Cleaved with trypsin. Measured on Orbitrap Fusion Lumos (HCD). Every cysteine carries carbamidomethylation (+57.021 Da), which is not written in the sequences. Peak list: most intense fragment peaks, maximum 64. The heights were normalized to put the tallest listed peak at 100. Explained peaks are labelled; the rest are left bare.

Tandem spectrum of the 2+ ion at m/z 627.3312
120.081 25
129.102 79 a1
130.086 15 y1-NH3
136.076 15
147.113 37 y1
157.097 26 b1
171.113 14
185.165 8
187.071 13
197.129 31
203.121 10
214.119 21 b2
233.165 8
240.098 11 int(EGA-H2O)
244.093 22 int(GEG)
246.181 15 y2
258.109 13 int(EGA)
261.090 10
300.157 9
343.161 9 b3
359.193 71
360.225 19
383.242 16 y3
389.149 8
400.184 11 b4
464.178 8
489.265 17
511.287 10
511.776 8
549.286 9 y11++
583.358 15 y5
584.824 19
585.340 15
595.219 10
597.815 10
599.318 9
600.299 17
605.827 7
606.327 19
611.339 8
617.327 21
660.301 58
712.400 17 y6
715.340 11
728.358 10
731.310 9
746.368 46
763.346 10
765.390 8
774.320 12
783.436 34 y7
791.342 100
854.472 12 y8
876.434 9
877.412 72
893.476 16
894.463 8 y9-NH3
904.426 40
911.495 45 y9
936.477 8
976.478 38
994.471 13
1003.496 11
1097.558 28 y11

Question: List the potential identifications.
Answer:
#1 [Carbamyl]-LGEGAAESLHVK, 90%